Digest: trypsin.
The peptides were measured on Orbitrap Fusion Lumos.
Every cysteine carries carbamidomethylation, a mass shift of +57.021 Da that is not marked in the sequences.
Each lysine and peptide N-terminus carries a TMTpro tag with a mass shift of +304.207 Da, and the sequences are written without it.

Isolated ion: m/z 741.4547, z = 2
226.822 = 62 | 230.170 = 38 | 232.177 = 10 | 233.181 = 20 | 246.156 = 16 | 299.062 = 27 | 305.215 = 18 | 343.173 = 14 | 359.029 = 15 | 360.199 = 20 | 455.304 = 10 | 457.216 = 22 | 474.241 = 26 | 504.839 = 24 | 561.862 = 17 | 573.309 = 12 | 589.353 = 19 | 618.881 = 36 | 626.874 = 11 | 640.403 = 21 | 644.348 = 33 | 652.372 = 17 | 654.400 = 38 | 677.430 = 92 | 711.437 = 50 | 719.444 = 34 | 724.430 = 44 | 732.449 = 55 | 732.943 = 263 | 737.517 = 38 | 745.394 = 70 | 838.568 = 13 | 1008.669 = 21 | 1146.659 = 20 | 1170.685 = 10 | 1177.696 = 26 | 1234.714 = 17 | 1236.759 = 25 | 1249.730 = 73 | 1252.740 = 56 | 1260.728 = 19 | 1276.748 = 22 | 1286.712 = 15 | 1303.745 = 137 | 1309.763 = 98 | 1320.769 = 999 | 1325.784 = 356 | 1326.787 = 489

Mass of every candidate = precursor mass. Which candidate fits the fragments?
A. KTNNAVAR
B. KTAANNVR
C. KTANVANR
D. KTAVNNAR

D; KTAVNNAR. b and y ions matched: 8 for A, 6 for B, 8 for C and 14 for D.

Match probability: 0.99
Annotation:
246.16: y2
305.22: tag ion
343.17: y3-NH3
360.20: y3
457.22: y4-NH3
474.24: y4
504.84: b4++
561.86: b5++
573.31: y5
618.88: b6++
644.35: y6
654.40: b7++
732.45: p-H2O++
732.94: p-NH3++
737.52: b1
745.39: y7
838.57: b2
1008.67: b4
1236.76: b6